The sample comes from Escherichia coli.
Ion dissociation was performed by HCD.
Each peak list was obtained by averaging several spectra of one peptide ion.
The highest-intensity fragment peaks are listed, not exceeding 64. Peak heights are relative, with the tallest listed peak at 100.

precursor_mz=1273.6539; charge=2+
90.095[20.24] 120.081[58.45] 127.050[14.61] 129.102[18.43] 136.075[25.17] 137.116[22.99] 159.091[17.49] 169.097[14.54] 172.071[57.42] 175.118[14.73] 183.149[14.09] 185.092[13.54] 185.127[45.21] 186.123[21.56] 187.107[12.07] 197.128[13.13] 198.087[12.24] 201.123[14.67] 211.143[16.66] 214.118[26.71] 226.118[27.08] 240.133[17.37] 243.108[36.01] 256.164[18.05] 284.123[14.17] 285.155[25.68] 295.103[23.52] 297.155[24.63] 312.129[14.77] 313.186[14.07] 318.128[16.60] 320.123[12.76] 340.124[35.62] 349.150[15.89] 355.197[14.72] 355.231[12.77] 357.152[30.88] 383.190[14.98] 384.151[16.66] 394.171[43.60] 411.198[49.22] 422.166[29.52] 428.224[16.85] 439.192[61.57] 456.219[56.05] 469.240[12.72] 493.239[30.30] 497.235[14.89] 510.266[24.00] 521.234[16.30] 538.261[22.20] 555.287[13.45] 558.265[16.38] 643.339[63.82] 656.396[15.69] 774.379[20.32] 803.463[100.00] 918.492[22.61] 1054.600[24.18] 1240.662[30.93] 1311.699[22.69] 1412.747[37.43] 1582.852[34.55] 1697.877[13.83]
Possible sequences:
- GNANVVFFDGITAGEK[Label:13C(6)15N(2)]DFSTLVAR[Label:13C(6)15N(4)], probability 99%
Chemical formula: C101[13C]12H174N24[15N]6O36
Theoretical neutral mass: 2545.2932 Da
Bonds covered: 17 of 23
Protein match: Leu/Ile/Val-binding protein (livJ, P0AD96)
Protein positions: 188-211
Species: Escherichia coli
Residues the ladder does not order: G1-N2, G10-I11, G14-E15, S19-L21
Fragment annotation:
ion	m/z
Imm-F	120.081
b2	172.071
y1	185.127
int(NV-CO)	186.123
int(NV)	214.118
b3	243.108
y2	256.164
int(ANV)	285.155
int(NVV)	313.186
int(FDG)	320.123
b4-NH3	340.124
y3	355.231
b4	357.152
a5	428.224
b5-NH3	439.192
b5	456.219
b6-NH3	538.261
b6	555.287
y6	656.396
y7	803.463
y8	918.492
y9	1054.600
y11	1240.662
y12	1311.699
y13	1412.747
y15	1582.852
y16	1697.877